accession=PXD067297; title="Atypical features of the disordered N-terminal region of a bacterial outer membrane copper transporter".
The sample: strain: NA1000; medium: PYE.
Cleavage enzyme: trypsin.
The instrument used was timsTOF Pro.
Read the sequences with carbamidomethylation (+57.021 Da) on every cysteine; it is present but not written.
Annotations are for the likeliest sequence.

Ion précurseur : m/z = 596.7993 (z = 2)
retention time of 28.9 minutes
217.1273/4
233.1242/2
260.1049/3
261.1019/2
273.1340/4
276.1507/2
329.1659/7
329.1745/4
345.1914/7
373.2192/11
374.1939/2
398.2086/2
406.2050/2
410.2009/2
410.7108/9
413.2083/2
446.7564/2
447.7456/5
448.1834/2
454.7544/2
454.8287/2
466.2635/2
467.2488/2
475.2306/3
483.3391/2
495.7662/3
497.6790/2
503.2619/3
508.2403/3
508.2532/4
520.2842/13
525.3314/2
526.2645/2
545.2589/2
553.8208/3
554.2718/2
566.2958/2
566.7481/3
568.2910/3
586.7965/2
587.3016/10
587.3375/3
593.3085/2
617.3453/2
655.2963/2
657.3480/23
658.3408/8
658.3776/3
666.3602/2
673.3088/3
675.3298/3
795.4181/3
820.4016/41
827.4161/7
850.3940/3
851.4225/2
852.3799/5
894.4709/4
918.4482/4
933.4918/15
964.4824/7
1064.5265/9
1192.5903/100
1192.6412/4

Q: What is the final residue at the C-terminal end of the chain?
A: Arginine (R)

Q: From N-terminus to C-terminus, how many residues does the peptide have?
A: Length: 10 residues.

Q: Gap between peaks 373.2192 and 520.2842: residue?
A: A residue mass of 147.0684, that of phenylalanine (F), matches the observed gap of 147.0650.

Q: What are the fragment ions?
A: 373.22 -> y(3) +PTR, 520.28 -> y(4) +F, 657.35 -> y(5) +H, 329.17 -> y(5)++, 820.40 -> y(6) +Y, 410.71 -> y(6)++, 933.49 -> y(7) +L, 467.25 -> y(7)++, 1064.53 -> y(8) +M, 568.29 -> y(9)++ +A, 260.10 -> b(3) +GAM, 673.31 -> b(6) +LYH, 503.26 -> y(4)-NH3, 655.30 -> b(6)-H2O, 1192.59 -> prec

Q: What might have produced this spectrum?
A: GAMLYHFPTR
Chance of being right: 0.99

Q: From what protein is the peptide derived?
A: AcrR-family transcriptional regulator (CCNA_03453, A0A0H3CD48), residues 50 to 59.

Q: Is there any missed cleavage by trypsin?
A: Zero.

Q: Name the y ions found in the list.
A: y3, y4, y5, y6, y7, y8 and y9.